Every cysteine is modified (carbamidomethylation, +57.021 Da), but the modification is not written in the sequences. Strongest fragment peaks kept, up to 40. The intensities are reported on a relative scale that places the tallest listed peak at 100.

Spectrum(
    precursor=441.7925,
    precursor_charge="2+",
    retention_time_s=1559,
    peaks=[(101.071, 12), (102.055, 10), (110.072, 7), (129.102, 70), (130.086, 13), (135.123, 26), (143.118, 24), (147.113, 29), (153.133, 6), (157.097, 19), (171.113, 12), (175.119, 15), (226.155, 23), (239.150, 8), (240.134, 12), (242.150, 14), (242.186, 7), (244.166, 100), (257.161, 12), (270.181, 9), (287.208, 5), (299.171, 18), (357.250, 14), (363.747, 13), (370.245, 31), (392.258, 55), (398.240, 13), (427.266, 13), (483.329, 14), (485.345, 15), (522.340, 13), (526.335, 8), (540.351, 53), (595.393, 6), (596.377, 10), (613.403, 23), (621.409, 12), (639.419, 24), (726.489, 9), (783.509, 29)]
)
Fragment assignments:
- 101.071: imm Q
- 129.102: a2+
- 130.086: y1-NH3+
- 143.118: GL-CO internal
- 147.113: y1+
- 157.097: b2+
- 171.113: GL internal
- 226.155: y2-H2O+
- 242.150: LQ internal
- 242.186: a3+
- 244.166: y2+
- 257.161: QK internal
- 270.181: b3+
- 299.171: GLQ internal
- 357.250: y3+
- 363.747: y6++
- 370.245: a4+
- 392.258: y7++
- 398.240: b4+
- 427.266: GLQK internal
- 483.329: LQKI internal
- 485.345: y4+
- 526.335: b5+
- 596.377: y5-NH3+
- 613.403: y5+
- 621.409: b6-H2O+
- 639.419: b6+
- 726.489: y6+
- 783.509: y7+
Plausible peptides:
  VGLQKIPK | secure
Modifications: none
Molecular formula: C41H75N11O10
Explained intensity: 80%
Cleavages seen: 7 of 7
Order not shown by the fragments: none

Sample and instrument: Source species: Mus musculus. Sample details: treatment: pulsed SILAC heavy lysine diet. Enzyme: trypsin. These are HCD spectra.